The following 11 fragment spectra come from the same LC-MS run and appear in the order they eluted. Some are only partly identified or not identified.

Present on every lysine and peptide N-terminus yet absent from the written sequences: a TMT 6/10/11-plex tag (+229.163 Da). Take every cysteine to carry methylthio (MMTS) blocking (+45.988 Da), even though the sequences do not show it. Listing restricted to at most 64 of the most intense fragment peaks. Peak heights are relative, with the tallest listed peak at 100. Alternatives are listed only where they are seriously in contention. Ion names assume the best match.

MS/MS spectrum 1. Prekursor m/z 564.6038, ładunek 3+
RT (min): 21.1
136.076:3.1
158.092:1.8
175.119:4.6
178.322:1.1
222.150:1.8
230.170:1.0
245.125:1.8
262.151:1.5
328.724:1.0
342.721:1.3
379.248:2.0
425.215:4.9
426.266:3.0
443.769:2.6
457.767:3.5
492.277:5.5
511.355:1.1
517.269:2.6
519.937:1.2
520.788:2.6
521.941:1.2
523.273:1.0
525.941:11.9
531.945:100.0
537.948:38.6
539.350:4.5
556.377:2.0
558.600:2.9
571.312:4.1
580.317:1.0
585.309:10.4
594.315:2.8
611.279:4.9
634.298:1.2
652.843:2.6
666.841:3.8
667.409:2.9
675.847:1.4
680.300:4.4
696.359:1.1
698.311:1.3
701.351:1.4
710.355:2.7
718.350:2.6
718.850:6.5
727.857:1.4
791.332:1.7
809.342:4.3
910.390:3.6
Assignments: p-H3PO4^3 531.945, b9-H3PO4^2 585.309, b7-H3PO4^2 492.277, y5 611.279, y3 425.215, y1 175.119, b3-NH3 539.350, y6-H3PO4 680.300, y7-H3PO4 809.342, b10-H3PO4^2 666.841, y8-H3PO4 910.390, b6^2 457.767, immonium Y 136.076, b2-NH3 426.266, b4-NH3 667.409, p-H2O^3 558.600, b11-H3PO4^2 710.355, b8-H3PO4^2 520.788, b3 556.377, y2-NH3 245.125, b2^2 222.150, y1-NH3 158.092, y2 262.151, b4^2 342.721, b9^2 634.298, cleaved tag 230.170
Sequence: GRLQTES[Phospho]GEYSR
Est. probability: 90%
Next best: GRLQT[Phospho]ESGEYSR (10%)
Positional isomers that this scan does not fully resolve.
Chemical formula: C64[13C]4H112N20[15N]O27P

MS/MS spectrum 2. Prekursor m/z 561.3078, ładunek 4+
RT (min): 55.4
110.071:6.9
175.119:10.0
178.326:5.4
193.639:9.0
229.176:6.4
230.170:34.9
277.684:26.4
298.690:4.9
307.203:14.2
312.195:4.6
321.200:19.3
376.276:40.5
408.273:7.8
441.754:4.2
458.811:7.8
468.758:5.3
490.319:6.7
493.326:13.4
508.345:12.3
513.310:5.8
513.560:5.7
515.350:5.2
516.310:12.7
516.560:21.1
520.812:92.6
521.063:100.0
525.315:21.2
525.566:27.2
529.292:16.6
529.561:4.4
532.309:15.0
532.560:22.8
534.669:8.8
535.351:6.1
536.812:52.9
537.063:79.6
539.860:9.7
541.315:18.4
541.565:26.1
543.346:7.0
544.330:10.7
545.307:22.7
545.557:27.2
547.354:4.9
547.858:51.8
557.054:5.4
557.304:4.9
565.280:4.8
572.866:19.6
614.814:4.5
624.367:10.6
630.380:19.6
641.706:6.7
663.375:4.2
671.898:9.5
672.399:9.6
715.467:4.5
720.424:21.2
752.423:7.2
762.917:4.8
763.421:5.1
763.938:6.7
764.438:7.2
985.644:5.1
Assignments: p-H3PO4^4 13C 537.063, p-H3PO4^4 536.812, cleaved tag 230.170, p-CH4SO^4 13C 545.557, b3-H3PO4^2 277.684, p-CH4SO^4 545.307, y11-CH4SO^2 720.424, y9^2 630.380, y8^2 572.866, b4-H3PO4^2 321.200, y7^2 508.345, y1 175.119, b1^2 193.639, y6^2 458.811, y11^2 752.423, p-NH3^4 557.054, y2-NH3 515.350, p-NH3^4 13C 557.304, b8-H3PO4^2 565.280, b9-H3PO4^2 614.814, y4-NH3 715.467
Sequence: RVS[Phospho]SPM[Oxidation]DEVLASLKR
Est. probability: 70%
Next best: RVSS[Phospho]PM[Oxidation]DEVLASLKR (25%)
Positional isomers that this scan does not fully resolve.

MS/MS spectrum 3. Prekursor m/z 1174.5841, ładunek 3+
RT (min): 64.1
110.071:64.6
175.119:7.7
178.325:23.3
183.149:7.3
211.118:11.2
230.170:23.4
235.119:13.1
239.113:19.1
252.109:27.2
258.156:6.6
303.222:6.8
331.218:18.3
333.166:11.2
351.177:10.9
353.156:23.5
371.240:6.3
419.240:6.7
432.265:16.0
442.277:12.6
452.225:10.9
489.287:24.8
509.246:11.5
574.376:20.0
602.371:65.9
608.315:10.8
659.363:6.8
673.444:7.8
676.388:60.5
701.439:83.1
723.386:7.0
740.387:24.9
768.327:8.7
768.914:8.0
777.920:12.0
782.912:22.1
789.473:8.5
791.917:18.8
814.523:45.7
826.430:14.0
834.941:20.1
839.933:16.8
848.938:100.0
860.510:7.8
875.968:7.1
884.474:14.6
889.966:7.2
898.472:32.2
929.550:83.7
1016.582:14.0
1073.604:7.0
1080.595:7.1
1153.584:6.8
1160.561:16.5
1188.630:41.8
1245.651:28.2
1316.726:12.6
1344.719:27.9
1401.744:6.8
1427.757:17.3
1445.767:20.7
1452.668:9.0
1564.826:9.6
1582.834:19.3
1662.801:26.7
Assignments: b15^2 848.938, b7 929.550, b5 701.439, b4 602.371, immonium H 110.071, y6-CH4SO 676.388, b6 814.523, b10 1188.630, b16^2 898.472, b11 1245.651, b12 1344.719, internal HN 252.109, y14-CH4SO 1662.801, y6 740.387, b3 489.287, internal THN 353.156, cleaved tag 230.170, b14-H2O^2 782.912, b13 1445.767, a4 574.376, b14 1582.834, internal TH 239.113, b14^2 791.917, b1 331.218, b13-H2O 1427.757, b15-H2O^2 839.933, b2 432.265, b8 1016.582, internal PH 235.119, y4-CH4SO 442.277, a12 1316.726, internal TH-CO 211.118, internal VTHN 452.225, internal HNV 351.177, b14-H2O 1564.826, y12-CH4SO 1452.668, y7-CH4SO 789.473, y8-CH4SO 860.510, a5 673.444, y1 175.119, b16-NH3^2 889.966, y10-CH4SO 1080.595, b9 1073.604, a1 303.222, internal ALPH 419.240, y2-CH4SO 258.156, y3-CH4SO 371.240
Sequence: TTGIVLDSGDGVTHNVPIY[Phospho]EGYALPHAIM[Oxidation]R
Est. probability: 50%
Next best: TTGIVLDSGDGVTHNVPIYEGY[Phospho]ALPHAIM[Oxidation]R (45%)
Positional isomers that this scan does not fully resolve.

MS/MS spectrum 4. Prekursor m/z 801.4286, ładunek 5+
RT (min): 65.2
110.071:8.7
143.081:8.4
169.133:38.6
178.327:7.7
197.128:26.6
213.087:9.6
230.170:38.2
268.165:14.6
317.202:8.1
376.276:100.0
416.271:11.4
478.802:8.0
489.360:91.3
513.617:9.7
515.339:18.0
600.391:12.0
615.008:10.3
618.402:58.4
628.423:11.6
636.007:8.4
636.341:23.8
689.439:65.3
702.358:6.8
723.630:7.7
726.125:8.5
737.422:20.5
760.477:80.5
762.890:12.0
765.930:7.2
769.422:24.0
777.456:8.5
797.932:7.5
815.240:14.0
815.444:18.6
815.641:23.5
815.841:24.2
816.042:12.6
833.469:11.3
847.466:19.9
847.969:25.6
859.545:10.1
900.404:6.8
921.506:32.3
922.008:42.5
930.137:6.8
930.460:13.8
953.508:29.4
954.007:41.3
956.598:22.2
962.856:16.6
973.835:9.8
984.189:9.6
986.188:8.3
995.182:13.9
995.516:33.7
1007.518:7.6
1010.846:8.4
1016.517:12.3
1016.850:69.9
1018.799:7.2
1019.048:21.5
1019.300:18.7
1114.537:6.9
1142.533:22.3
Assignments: y1 376.276, y2 489.360, y5 760.477, y4 689.439, y3 618.402, cleaved tag 230.170, y7 956.598, b3 515.339, internal PVA 268.165, b23^3 1016.517, y3-H2O 600.391, b4 628.423, b2 416.271, y6 859.545, immonium H 110.071, b1 317.202, y7^2 478.802
Sequence: SVVLMS[Phospho]HLGRPDGVPMPDKYSLEPVAAELK
Est. probability: 80%

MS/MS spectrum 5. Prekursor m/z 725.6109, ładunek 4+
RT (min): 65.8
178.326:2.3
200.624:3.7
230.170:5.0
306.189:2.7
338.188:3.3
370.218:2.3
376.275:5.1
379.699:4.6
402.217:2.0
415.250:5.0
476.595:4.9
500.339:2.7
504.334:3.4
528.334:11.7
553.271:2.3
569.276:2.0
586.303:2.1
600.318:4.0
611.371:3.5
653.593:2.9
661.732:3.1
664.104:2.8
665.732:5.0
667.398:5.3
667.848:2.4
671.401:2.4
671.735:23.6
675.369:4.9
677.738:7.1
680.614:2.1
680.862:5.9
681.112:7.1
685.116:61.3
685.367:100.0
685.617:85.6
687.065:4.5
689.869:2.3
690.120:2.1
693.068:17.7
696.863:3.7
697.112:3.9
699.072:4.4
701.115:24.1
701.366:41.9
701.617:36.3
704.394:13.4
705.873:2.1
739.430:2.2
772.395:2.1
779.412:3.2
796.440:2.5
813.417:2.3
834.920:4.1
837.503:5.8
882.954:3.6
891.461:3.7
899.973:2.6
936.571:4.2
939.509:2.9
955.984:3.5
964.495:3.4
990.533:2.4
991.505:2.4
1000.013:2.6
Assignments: p-H3PO4^4 13C 701.366, p-H3PO4^4 13C2 701.617, p-H3PO4^4 701.115, b3 528.334, cleaved tag 230.170, b2 415.250, b4 675.369, y6-H3PO4^2 379.699, y3-H3PO4^2 200.624, b4-CH4SO 611.371, y16-H3PO4^2 964.495, b7-CH4SO 939.509, a3 500.339, y17-H3PO4^2 1000.013, y15-H3PO4^2 899.973, b12-H2O^2 813.417, b5-CH4SO 739.430
Sequence: ANLM[Oxidation]QAEIEELRASLEQTERS[Phospho]R
Est. probability: 70%
Next best: ANLM[Oxidation]QAEIEELRASLEQT[Phospho]ERSR (20%)
Positional isomers that this scan does not fully resolve.

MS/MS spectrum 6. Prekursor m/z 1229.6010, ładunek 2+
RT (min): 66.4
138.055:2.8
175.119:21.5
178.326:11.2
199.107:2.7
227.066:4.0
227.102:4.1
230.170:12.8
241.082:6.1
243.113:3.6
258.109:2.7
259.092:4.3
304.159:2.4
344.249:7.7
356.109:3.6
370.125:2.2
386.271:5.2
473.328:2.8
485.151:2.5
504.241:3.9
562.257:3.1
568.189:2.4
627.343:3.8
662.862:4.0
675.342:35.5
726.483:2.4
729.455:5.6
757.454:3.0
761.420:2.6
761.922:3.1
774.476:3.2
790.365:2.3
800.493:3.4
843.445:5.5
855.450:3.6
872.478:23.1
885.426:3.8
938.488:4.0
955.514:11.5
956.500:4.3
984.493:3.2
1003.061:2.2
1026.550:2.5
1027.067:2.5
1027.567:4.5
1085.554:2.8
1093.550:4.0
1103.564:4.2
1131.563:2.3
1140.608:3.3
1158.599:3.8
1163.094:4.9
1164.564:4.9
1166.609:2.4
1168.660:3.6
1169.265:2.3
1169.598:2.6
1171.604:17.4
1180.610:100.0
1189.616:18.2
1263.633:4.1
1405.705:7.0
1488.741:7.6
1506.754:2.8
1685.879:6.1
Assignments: p-H3PO4^2 1180.610, y6 675.342, b7 872.478, y1 175.119, cleaved tag 230.170, b8-H3PO4 955.514, y15-H3PO4 1488.741, y14 1405.705, b16-H3PO4 1685.879, a6 729.455, b16-H3PO4^2 843.445, b1 386.271, y11 1164.564, y12 1263.633, b21-H3PO4^2 1093.550, b13-H3PO4^2 662.862, b12-H3PO4^2 627.343, b7-NH3 855.450, y5 562.257, b6 757.454, b9-H3PO4 1026.550, y7 790.365
Sequence: RGTGGVDT[Phospho]AAVGAVFDISNADR
Est. probability: 99%
Chemical formula: C97[13C]4H166N30[15N]O38P
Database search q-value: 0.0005

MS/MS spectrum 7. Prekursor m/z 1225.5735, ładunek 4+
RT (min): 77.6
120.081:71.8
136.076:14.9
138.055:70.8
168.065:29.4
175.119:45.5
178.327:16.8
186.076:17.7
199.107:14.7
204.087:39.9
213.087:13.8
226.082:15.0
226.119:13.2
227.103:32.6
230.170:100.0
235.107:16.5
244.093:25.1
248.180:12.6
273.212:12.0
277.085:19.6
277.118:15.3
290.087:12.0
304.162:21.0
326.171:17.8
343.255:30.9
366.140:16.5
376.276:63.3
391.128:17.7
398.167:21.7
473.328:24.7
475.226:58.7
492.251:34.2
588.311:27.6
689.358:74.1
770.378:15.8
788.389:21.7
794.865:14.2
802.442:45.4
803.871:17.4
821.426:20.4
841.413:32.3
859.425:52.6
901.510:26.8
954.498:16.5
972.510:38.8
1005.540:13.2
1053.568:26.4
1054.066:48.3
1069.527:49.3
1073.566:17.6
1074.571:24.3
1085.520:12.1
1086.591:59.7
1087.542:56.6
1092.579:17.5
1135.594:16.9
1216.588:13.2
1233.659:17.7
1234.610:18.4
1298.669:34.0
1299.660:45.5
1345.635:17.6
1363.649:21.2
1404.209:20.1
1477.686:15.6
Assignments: cleaved tag 230.170, y6 689.358, immonium F 120.081, y10 1086.591, y4 475.226, y1 175.119, y7 802.442, b2 492.251, y12 1298.669, b1 343.255, y5 588.311, y8 901.510, internal PDGQ 398.167, y2 304.162, internal LPD 326.171, immonium Y 136.076
Sequence: LCY[Phospho]VALDFEQEMATAASSSSLEKGY[Phospho]ELPDGQVITIGNER
Est. probability: 25%
Next best: LCY[Phospho]VALDFEQEMATAAS[Phospho]SSSLEKGYELPDGQVITIGNER (10%); LCY[Phospho]VALDFEQEMATAASS[Phospho]SSLEKGYELPDGQVITIGNER (10%); LCY[Phospho]VALDFEQEMATAASSS[Phospho]SLEKGYELPDGQVITIGNER (10%)
Positional isomers that this scan does not fully resolve.

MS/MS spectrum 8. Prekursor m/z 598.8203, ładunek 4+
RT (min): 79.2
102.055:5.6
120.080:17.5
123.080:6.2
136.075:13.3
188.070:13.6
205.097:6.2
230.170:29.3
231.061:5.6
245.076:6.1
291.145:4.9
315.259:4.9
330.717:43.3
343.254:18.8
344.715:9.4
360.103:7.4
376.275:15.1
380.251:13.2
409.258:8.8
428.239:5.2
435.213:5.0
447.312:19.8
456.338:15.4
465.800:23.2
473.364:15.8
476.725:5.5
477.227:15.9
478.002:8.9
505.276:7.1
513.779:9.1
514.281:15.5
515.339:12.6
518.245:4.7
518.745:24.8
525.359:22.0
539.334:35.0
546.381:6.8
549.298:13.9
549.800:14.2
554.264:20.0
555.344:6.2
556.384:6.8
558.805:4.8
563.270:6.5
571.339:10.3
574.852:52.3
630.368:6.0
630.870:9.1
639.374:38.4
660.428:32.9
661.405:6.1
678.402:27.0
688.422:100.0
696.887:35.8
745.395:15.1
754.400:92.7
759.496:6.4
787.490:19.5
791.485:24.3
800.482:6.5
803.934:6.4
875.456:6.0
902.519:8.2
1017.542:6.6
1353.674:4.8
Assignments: b4-H3PO4 688.422, y11^2 754.400, y8^2 574.852, y9^2 639.374, y10^2 696.887, y7^2 539.334, cleaved tag 230.170, y6^2 465.800, b3-H3PO4 525.359, y2 447.312, b5-H3PO4 787.490, b1 343.254, immonium F 120.080, b2 456.338, y1 376.275, y11-H2O^2 745.395, immonium Y 136.075, y9-H2O^2 13C 630.870, y5^2 409.258, b6-H3PO4 902.519, internal DDE 360.103, y3 546.381, b7-H3PO4 1017.542, y5-NH3 800.482, y12^2 803.934, internal DE 245.076, y4 661.405, y9-H2O^2 630.368, immonium E 102.055, internal DD 231.061, a1 315.259
Sequence: LLS[Phospho]YVDDEAFIRDVAK
Est. probability: 99%
Chemical formula: C100[13C]8H173N22[15N]2O34P
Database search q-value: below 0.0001

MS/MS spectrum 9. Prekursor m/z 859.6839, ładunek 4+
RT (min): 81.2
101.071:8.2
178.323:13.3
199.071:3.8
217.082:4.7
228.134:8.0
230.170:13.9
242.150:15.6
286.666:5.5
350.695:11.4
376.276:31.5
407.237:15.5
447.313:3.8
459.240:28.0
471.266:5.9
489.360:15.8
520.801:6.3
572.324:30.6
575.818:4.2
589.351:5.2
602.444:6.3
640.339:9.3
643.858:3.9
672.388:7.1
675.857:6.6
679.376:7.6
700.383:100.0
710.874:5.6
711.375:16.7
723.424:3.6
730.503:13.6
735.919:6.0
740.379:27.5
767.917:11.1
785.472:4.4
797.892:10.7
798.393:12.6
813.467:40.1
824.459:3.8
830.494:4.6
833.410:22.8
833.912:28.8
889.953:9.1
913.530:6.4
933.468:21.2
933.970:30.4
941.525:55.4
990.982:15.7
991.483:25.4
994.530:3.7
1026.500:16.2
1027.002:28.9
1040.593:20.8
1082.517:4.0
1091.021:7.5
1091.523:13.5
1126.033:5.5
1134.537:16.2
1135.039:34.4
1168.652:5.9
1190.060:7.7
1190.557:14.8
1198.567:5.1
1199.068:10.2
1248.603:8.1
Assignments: b4 700.383, b6 941.525, b5 813.467, y18^2 13C 1135.039, y1 376.276, b3 572.324, y14^2 13C 933.970, y16^2 13C 1027.002, y12^2 13C 833.912, b2 459.240, y10^2 740.379, y15^2 13C 991.483, y12^2 833.410, y14^2 933.468, b7 1040.593, y18^2 1134.537, y16^2 1026.500, y2 489.360, y15^2 990.982, internal LQ 242.150, y19-NH3^2 13C 1190.557, cleaved tag 230.170, y4 730.503, y17^2 13C 1091.523, y11^2 13C 798.393, y11^2 797.892, y19^2 13C 1199.068, y8^2 640.339, y13^2 889.953, immonium Q 101.071, internal QV 228.134, y19-NH3^2 1190.060, y17^2 1091.021, a4 672.388, a6 913.530, y3 602.444, b8 1168.652, y18-NH3^2 1126.033, y19^2 1198.567, internal SE 217.082, a5 785.472, y7^2 575.818, y17-NH3^2 1082.517, internal SE-H2O 199.071, y6 994.530
Sequence: NDLQLQVQSEADSLADAEERCDQLIK
Est. probability: 99%
Chemical formula: C137[13C]8H241N37[15N]2O52S2
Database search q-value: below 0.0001

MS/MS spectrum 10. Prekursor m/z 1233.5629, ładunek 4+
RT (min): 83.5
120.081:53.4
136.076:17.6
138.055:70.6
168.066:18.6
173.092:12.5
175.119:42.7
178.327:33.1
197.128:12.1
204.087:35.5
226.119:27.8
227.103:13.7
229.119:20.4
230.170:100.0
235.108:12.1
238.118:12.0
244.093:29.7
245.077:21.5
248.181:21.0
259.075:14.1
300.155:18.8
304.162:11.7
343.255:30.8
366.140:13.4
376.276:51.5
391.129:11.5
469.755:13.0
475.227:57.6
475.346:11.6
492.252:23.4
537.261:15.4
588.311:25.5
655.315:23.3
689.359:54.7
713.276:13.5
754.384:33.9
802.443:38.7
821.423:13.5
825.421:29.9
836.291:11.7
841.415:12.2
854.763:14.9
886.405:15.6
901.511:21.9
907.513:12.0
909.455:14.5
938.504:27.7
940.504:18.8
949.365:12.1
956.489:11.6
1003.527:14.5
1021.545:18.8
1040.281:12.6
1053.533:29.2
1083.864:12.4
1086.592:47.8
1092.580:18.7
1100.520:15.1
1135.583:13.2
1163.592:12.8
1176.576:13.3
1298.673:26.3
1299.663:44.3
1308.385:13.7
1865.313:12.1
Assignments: -
Sequence: unassigned

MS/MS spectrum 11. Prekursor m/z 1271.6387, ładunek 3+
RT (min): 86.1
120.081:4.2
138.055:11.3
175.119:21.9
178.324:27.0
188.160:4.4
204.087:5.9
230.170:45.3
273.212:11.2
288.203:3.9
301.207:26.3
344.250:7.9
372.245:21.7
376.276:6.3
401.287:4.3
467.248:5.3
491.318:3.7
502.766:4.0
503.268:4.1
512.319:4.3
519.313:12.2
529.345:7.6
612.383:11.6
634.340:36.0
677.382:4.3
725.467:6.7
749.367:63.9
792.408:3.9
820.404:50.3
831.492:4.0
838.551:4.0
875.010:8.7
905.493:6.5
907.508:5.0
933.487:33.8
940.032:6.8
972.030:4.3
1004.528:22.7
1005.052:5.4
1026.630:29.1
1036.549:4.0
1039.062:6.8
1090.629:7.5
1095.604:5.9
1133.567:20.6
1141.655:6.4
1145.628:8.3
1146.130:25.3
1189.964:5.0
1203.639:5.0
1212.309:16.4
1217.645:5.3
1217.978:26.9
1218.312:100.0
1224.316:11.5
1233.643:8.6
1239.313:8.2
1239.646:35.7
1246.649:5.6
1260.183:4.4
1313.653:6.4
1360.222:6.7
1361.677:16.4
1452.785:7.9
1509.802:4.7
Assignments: b5 749.367, b6 820.404, cleaved tag 230.170, b4 634.340, b7 933.487, y9-CH4SO 1026.630, b1 301.207, b8 1004.528, y1 175.119, b2 372.245, b9 1133.567, b11 1361.677, b3 519.313, y5-CH4SO 612.383, a1 273.212, a2 344.250, y4 529.345, y9 1090.629, y6-CH4SO 725.467, a7 905.493, y10-CH4SO 1141.655, b10 1246.649, y3 401.287, y4-NH3 512.319, immonium F 120.081, y7-CH4SO 838.551, y2 288.203, a6 792.408, a3 491.318
Sequence: AAFDDAIAELDTLSEES[Phospho]YKDSTLIM[Oxidation]QLLR
Est. probability: 35%
Next best: AAFDDAIAELDTLSEESY[Phospho]KDSTLIM[Oxidation]QLLR (25%); AAFDDAIAELDTLS[Phospho]EESYKDSTLIM[Oxidation]QLLR (25%); AAFDDAIAELDT[Phospho]LSEESYKDSTLIM[Oxidation]QLLR (10%)
Positional isomers that this scan does not fully resolve.

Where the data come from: The sample analysed here came from Mus musculus. Sample conditions: strain: C57BL/6J; material: quadriceps muscle; extract: TiO2 phosphopeptide enrichment (acetyl-lysine flow-through); sex: male; mixed groups: young, aged, aged + Corylin, pooled reference. Digestion: trypsin. Instrument of acquisition: Orbitrap Fusion Lumos.